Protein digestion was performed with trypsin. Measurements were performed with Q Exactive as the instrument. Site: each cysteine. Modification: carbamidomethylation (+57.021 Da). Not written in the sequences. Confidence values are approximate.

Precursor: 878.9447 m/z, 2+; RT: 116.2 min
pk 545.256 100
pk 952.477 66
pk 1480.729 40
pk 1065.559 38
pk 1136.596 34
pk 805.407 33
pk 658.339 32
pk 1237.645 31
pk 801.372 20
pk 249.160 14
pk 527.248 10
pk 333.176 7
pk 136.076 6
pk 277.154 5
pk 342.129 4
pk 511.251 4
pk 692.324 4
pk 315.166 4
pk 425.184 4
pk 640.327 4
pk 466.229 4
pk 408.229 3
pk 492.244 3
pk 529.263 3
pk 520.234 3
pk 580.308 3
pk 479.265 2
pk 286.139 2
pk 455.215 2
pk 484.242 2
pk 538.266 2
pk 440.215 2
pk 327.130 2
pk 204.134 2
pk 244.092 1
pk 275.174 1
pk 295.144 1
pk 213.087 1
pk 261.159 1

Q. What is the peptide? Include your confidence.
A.
- YLGN[Deamidated]ATAIFFLPDEGK (prob. 0.95)

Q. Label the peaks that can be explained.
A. 204.134 = y2, 333.176 = y3, 545.256 = y5, 658.339 = y6, 1065.559 = y9, 1136.596 = y10, 1237.645 = y11, 1480.729 = y14, 277.154 = b2, 520.234 = b5, 692.324 = b7, 805.407 = b8, 952.477 = b9, 315.166 = y3-H2O, 527.248 = y5-H2O, 640.327 = y6-H2O, 249.160 = a2, 492.244 = a5, 213.087 = internal-PD, 244.092 = internal-GN[Deamidated]A, 261.159 = internal-IF, 286.139 = internal-LGN[Deamidated], 295.144 = internal-FF, 342.129 = internal-PDE, 408.229 = internal-IFF, 455.215 = internal-LPDE, 479.265 = internal-AIFF, 136.076 = immonium Y

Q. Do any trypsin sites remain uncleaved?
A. None.

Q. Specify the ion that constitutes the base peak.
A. The identity of the m/z 545.256 peak is y5: the last 5 residues (PDEGK), charge 1+.

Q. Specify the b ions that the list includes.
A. b2, b5, b7, b8 and b9.

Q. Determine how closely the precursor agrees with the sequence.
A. The calculated value is m/z 878.9433, and the resulting error is +1.6 ppm.